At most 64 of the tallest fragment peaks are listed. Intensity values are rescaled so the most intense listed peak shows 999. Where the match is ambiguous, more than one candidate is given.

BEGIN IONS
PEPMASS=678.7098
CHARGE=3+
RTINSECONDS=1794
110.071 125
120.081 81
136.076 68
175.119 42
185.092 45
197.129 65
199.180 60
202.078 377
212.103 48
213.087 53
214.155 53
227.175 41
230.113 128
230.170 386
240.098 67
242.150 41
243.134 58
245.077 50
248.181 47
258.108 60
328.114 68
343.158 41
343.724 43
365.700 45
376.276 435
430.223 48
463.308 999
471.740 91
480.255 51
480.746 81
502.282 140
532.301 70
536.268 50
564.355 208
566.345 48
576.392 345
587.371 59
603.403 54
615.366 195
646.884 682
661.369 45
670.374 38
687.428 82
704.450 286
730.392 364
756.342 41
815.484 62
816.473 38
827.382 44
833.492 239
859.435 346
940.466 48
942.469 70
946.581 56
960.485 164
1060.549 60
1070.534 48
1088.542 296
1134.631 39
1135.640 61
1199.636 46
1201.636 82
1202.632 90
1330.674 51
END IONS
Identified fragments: {"376.276": "y_1", "463.308": "y_2", "576.392": "y_3", "704.450": "y_4", "833.492": "y_5", "946.581": "y_6", "502.282": "b_3", "615.366": "b_4", "730.392": "b_5", "859.435": "b_6", "960.485": "b_7", "1088.542": "b_8", "1201.636": "b_9", "1330.674": "b_10", "687.428": "y_4-NH3", "343.724": "y_4-H2O^2", "815.484": "y_5-H2O", "816.473": "y_5-NH3", "942.469": "b_7-H2O", "1070.534": "b_8-H2O", "587.371": "a_4", "1060.549": "a_8", "212.103": "TQ-H2O internal", "214.155": "QI-CO internal", "230.113": "TQ internal", "240.098": "EQ-H2O internal", "242.150": "QI internal", "243.134": "IE internal", "245.077": "DE internal", "258.108": "EQ internal", "230.170": "intact tag", "1202.632": "b_9+i"}
Peptide matches: {"(+229.16)-TGNLDETQIEQISK(+229.16)": "almost certain, 99%"}
Modified residues: a TMT 6/10/11-plex tag on the N-terminus and a TMT 6/10/11-plex tag on K14; Calculated monoisotopic mass: 2033.1046 Da; Share of listed intensity explained: 65%; Backbone bonds with an ion: 11 of 13; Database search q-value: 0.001; Order not fixed by the main ion series: T1-N3

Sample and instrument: The specimen is from Chryseobacterium sp. P567. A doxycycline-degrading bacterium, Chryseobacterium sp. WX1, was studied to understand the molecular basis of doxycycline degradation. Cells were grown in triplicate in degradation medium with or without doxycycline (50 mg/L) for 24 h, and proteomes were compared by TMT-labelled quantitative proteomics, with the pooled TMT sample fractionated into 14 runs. Conditions of this sample: strain: WX1; material: cells; time: 24 h; medium: doxycycline degradation medium. enzyme=trypsin. Acquisition: HCD on Orbitrap Exploris 480.